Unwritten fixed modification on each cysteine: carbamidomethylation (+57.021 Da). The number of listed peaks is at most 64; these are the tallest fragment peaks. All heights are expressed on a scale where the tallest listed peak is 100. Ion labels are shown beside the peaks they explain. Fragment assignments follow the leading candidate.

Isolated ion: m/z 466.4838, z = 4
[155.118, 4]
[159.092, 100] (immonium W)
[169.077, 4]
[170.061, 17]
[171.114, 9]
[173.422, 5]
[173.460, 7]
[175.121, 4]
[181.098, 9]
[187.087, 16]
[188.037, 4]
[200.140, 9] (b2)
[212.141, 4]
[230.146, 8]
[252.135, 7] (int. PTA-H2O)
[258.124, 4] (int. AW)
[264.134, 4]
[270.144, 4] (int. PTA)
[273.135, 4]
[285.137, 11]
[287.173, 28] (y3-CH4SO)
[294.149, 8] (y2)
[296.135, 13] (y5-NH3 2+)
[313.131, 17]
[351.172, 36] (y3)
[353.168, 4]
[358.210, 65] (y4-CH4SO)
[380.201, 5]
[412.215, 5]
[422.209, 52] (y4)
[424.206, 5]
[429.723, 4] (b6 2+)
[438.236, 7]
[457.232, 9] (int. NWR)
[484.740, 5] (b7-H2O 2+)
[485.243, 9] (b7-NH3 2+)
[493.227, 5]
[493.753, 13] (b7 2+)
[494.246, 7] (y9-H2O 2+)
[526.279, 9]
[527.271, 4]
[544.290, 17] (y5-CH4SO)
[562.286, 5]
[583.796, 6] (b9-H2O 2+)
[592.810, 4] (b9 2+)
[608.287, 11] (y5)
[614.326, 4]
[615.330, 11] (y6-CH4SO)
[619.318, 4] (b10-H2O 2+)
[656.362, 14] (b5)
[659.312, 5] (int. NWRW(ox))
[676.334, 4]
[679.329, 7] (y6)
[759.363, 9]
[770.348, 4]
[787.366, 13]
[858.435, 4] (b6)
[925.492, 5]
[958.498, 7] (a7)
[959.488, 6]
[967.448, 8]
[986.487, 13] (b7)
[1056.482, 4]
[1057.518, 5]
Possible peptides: {"AKNWRW(ox)QPTAWAGM(ox)K": "moderate, 75%", "AKNW(ox)RWQPTAWAGM(ox)K": "very low, 10%"}
Same sequence; the site is what is uncertain.
Protein match: Major outer membrane protein (HMPREF0397_1003, D5RCR8) | Position in protein: 351-365

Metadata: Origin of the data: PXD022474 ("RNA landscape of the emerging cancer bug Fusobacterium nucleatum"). Species: Fusobacterium nucleatum subsp. nucleatum ATCC 23726. Recorded for this sample: strain: ATCC 23726. Peptides were produced with trypsin as the protease. Peptides were fragmented with HCD and the spectra were recorded on Orbitrap Fusion.